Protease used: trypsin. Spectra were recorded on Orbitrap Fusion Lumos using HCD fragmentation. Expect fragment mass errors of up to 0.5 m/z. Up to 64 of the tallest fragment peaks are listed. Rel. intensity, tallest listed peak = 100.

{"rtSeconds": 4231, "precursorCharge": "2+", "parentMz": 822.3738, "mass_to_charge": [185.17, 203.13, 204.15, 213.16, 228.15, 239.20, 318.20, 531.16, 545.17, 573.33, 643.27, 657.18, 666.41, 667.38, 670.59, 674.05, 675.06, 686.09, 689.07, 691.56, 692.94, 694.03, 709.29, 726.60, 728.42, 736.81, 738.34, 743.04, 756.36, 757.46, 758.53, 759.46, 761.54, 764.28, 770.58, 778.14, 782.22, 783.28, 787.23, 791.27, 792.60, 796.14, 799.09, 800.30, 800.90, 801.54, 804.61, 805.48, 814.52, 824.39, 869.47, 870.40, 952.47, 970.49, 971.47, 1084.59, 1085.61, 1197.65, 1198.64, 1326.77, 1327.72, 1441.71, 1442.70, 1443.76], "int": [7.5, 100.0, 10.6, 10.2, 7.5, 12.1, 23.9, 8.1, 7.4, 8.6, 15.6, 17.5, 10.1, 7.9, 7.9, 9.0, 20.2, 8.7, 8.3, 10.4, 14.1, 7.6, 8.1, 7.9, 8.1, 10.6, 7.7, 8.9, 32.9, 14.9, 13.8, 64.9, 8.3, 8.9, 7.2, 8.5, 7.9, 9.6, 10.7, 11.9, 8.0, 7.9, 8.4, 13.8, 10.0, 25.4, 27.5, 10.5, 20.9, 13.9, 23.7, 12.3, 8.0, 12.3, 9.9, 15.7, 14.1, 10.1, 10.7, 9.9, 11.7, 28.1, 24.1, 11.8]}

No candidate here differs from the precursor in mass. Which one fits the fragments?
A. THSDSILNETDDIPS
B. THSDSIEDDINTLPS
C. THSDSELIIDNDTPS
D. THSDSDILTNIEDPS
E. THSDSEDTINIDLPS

Best fit: D

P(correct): 99%
What each peak is: y2 (203.13) | y3 (318.20) | b2 (239.20) | b6 (643.27) | b7 (756.36) | b8 (869.47) | b9 (970.49) | b10 (1084.59) | b11 (1197.65) | b12 (1326.77) | b13 (1441.71) | y2-H2O (185.17) | b7-H2O (738.34) | b9-H2O (952.47) | a7 (728.42) | b7 iso1 (757.46) | b8 iso1 (870.40) | b13 iso1 (1442.70)